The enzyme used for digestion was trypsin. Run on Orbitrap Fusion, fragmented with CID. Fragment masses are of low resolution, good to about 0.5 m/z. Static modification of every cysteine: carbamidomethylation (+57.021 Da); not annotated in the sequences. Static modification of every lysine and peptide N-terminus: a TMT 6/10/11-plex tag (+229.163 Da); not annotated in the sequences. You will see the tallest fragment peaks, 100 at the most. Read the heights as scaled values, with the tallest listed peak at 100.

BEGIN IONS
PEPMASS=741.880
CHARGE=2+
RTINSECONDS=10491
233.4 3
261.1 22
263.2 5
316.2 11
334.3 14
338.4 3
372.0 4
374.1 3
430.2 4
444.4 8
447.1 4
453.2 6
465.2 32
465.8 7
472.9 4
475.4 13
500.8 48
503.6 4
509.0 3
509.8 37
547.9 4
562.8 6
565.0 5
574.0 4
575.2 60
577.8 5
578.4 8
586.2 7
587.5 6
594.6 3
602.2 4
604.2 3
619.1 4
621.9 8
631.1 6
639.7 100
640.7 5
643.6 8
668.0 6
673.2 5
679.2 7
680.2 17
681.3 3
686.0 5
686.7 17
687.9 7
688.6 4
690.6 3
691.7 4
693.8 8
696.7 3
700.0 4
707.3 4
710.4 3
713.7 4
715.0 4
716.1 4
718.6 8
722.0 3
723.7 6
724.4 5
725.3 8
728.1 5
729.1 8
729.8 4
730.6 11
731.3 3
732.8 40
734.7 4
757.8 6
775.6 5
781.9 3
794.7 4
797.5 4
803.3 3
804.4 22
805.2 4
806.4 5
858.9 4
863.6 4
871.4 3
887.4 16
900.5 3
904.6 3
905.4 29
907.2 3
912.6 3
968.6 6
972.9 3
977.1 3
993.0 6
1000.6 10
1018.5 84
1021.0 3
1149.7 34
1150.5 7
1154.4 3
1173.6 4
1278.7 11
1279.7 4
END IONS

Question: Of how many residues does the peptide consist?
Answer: The peptide has 11 residues.

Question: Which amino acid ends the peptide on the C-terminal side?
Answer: Tryptophan (W)

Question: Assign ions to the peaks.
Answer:
334.3	y2
465.2	y3
679.2	y5
968.6	y8
586.2	b4
804.4	b6
905.4	b7
1018.5	b8
1149.7	b9
1278.7	b10
316.2	y2-18
887.4	b7-18
1000.6	b8-18
732.8	precursor-18^2+
805.2	b6 iso1
1150.5	b9 iso1
1279.7	b10 iso1

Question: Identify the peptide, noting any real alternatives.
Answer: VEGAFATIMEW (confident)

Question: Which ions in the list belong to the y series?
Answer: y2, y3, y5 and y8.

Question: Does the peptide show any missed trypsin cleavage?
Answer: Count: 0.

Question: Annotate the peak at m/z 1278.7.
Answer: Ion b10 is the peak at m/z 1278.7: the first 10 residues (VEGAFATIME), charge 1+.

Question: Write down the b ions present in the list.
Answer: b4, b6, b7, b8, b9 and b10.